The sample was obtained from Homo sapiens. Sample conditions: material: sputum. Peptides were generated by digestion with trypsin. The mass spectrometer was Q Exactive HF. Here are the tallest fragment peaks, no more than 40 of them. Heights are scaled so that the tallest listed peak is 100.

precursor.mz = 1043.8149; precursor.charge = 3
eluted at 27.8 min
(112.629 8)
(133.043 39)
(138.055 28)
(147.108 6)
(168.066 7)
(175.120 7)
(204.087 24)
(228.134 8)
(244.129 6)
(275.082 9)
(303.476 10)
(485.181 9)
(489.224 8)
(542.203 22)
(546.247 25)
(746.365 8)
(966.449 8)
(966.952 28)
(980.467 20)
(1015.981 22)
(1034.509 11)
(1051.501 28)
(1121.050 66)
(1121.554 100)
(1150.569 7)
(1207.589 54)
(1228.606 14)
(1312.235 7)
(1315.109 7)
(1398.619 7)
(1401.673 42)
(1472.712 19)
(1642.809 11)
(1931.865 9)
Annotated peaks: y1+ (175.120), y4+ (489.224), y5+ (546.247), y7+ (746.365), y9+ (980.467), y10+ (1051.501), y11+ (1150.569), y12+ (1207.589), y13+ (1401.673), y14+ (1472.712), y16+ (1642.809), y18+ (1931.865), y18++ (966.449), y19++ (1015.981), y21++ (1121.050), y24++ (1228.606), b3+ (228.134), b5-NH3+ (485.181), b6-NH3+ (542.203), internal C(cam)N (275.082), immonium C(cam) (133.043), y21++ 13C (1121.554)
Shortlist:
#1 GGIC(cam)NGDGGTPLVC(cam)EGLAH(cam)GVASFSLGPC(cam)GR 90%
Modifications: carbamidomethylation on C4, carbamidomethylation on C14, carbamidomethylation on H19 and carbamidomethylation on C29; Chemical formula: C129H205N41O44S3; Theoretical neutral mass: 3128.4226 Da; Mass error: +0.1 ppm; Matched intensity: 78%; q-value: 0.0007; Source protein: Azurocidin (AZU1, P20160); Protein's organism: Homo sapiens; Precursor neutral mass: 3128.423 Da; Residues whose order the peaks leave open: G1-I3, C4-D7, G8-T10, P11-L12, C14-E15, G16-L17, S23-F24, S25-L26, P28-G30